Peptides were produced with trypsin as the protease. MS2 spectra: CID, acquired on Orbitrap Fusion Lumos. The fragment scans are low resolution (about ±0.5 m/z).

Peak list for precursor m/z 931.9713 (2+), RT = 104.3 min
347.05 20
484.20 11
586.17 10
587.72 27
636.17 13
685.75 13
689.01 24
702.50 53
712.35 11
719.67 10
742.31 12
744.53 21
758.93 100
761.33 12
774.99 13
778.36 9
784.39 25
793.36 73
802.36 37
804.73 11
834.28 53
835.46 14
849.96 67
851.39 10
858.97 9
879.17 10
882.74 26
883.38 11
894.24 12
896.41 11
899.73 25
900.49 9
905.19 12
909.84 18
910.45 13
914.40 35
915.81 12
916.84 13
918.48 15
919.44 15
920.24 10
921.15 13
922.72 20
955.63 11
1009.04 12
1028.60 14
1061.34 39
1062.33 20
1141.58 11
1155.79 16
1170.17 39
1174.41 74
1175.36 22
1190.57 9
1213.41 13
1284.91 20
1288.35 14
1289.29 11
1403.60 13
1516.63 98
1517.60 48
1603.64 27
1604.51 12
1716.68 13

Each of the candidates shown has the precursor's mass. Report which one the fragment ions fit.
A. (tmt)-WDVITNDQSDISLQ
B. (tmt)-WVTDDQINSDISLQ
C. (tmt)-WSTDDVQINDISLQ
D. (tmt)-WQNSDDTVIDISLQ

C

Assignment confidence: secure, 99%
What each peak is:
y3 347.05
y7 802.36
b5 834.28
b7 1061.34
b8 1174.41
b10 1403.60
b11 1516.63
b12 1603.64
b13 1716.68
b3-H2O 586.17
precursor-H2O²⁺ 922.72
b5 M+1 835.46
b7 M+1 1062.33
b8 M+1 1175.36
b11 M+1 1517.60
b12 M+1 1604.51